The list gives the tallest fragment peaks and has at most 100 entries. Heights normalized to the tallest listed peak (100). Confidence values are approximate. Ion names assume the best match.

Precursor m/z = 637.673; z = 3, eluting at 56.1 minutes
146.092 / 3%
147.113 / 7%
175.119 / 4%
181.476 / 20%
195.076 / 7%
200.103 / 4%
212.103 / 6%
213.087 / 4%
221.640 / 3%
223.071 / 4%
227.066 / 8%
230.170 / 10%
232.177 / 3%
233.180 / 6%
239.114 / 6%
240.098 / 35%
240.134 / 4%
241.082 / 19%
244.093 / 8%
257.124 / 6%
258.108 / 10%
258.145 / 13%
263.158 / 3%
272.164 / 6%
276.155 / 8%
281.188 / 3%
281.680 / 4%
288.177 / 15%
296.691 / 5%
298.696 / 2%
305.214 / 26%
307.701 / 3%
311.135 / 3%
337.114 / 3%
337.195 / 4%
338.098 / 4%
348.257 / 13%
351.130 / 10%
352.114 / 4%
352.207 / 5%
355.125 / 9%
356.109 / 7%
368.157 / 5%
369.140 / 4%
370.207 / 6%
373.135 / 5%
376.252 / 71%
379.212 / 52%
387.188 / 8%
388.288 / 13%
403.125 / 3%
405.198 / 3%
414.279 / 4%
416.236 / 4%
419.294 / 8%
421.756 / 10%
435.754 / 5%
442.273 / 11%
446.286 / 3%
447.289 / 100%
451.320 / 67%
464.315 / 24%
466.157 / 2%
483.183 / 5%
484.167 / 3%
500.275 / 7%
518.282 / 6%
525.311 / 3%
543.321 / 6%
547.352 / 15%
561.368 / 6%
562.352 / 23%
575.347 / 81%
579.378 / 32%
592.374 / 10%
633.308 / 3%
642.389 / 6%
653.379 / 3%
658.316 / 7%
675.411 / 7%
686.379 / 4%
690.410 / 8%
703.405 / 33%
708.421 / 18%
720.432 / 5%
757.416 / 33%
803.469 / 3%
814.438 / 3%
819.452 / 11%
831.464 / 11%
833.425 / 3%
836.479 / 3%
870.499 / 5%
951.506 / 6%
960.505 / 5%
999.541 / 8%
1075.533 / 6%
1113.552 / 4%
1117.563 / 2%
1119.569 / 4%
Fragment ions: 200.103 [int(AQ)] | 240.098 [int(QE-H2O)] | 244.093 [int(DQ)] | 257.124 [int(QQ)] | 258.108 [int(QE)] | 281.680 [y2-NH3²⁺] | 305.214 [intact tag] | 348.257 [a1] | 355.125 [int(QED-H2O)] | 373.135 [int(QED)] | 376.252 [b1] | 419.294 [a2] | 447.289 [b2] | 451.320 [y1] | 547.352 [a3] | 561.368 [y2-H2O] | 562.352 [y2-NH3] | 575.347 [b3] | 579.378 [y2] | 675.411 [a4] | 686.379 [b4-NH3] | 690.410 [y3-H2O] | 703.405 [b4] | 708.421 [y3] | 803.469 [a5] | 814.438 [b5-NH3] | 819.452 [y4-NH3] | 831.464 [b5] | 836.479 [y4] | 951.506 [y5] | 960.505 [b6] | 1075.533 [b7]
Leading candidate: [+304.2071]-AAQQQEDQEQK[+304.2071]
Assignment confidence: very high
Modified residues: a TMTpro tag on the N-terminus and a TMTpro tag on K11 | Formula: C67[13C]14H133N19[15N]4O29 | Cleavages seen: 10 of 10 | From protein: Immunoglobulin-binding protein 1 (Igbp1, Q61249) | Protein positions: 297-307 | Taxon: Mus musculus

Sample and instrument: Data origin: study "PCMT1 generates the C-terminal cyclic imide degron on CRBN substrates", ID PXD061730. Organisms in this study: Homo sapiens and Mus musculus. Experimental condition: run type: fraction series; material: hippocampus; tmt channels: wild type and Crbn knockout mice (4 each); fraction: 4. Protease used: trypsin. The spectra come from Orbitrap Eclipse, and fragmentation was by HCD.